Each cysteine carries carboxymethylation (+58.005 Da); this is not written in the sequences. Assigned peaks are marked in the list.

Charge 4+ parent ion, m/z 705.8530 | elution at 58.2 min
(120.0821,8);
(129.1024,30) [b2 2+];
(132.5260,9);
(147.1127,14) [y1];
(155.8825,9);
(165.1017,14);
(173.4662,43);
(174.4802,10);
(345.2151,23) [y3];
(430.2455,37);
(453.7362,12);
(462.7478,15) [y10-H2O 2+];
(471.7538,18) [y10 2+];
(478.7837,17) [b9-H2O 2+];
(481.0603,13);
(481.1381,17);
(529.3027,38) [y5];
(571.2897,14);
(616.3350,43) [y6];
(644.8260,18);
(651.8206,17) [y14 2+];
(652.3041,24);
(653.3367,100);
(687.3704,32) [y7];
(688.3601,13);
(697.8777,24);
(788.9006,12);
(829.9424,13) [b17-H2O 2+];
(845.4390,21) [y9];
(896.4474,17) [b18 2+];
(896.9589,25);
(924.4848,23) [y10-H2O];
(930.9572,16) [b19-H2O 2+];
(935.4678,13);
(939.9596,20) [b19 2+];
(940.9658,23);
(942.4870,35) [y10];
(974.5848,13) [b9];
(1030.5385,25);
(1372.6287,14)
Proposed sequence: KKVPYLASSPSTSDGGTDSPGTASPSPTK (confidence 90%)
Mods: none
Formula: C120H194N32O46
Mass error: +0.1 ppm
Bonds covered: 11 of 28
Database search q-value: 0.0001
Species: Homo sapiens
Observed mass: 2819.383 Da
Order not shown by the fragments: V3-S9, P10-G15, G16-D18, G21-T22, P25-S26, P27-T28

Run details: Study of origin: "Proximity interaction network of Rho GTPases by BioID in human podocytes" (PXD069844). Species sampled: Homo sapiens. Sample details: material: immortalized podocytes, streptavidin pulldown; treatment: BioID bait Cdc42; genotype: wild type. Protease used: trypsin. Source instrument: Orbitrap Fusion.